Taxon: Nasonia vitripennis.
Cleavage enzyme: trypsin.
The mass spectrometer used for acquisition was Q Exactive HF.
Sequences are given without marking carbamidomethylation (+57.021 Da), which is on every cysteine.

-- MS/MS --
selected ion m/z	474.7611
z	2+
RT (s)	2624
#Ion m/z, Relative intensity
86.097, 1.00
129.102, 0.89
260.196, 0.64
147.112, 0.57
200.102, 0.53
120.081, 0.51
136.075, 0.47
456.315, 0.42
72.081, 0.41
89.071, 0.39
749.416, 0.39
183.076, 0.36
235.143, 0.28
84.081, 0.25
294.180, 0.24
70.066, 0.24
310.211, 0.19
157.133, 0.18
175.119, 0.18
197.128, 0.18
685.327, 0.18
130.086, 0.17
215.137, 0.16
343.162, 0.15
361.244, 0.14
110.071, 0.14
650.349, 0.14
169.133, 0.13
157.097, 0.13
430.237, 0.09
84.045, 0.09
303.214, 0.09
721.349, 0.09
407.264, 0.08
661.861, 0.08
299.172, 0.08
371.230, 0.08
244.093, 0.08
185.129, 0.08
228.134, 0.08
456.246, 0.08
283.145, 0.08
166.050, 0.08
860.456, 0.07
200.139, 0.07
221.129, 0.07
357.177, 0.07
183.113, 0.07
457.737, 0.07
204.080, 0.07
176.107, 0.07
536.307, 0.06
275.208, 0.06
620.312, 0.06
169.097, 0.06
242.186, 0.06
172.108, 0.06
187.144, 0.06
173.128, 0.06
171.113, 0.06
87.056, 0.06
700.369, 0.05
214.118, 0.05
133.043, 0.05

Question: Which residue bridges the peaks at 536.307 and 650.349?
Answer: Delta = 114.042; match: asparagine (N) (residue mass 114.043).

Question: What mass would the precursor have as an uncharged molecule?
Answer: The calculation (m/z − 1.00728) × 2 returns 947.508 Da.

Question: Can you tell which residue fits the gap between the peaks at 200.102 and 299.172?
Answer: The gap equals 99.070 and corresponds to valine (V), which has a residue mass of 99.068.

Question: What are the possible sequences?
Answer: AQVNELFK [0.99]

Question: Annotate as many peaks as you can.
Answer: 72.081 = Imm-V | 84.045 = Imm-E-18 | 84.081 = Imm-K-17 | 86.097 = Imm-L/I | 87.056 = Imm-N | 120.081 = Imm-F | 129.102 = y1-18 | 130.086 = y1-17 | 147.112 = y1 | 172.108 = a2 | 183.076 = b2-17 | 200.102 = b2 | 294.180 = y2 | 299.172 = b3 | 343.162 = internal-VNE | 357.177 = internal-NEL | 407.264 = y3 | 430.237 = y7-18^2 | 456.246 = internal-VNEL | 536.307 = y4 | 650.349 = y5 | 749.416 = y6 | 860.456 = y7-17

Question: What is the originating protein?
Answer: Bacterial surface antigen (D15) domain-containing protein (A0A7M7GK82), residues 83 to 90 (shared; other genes: 1).

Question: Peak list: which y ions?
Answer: y1, y2, y3, y4, y5 and y6.

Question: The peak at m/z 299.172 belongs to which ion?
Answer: Ion b3 is the peak at m/z 299.172: the first 3 residues (AQV), charge 1+.

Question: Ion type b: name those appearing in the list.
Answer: b2 and b3.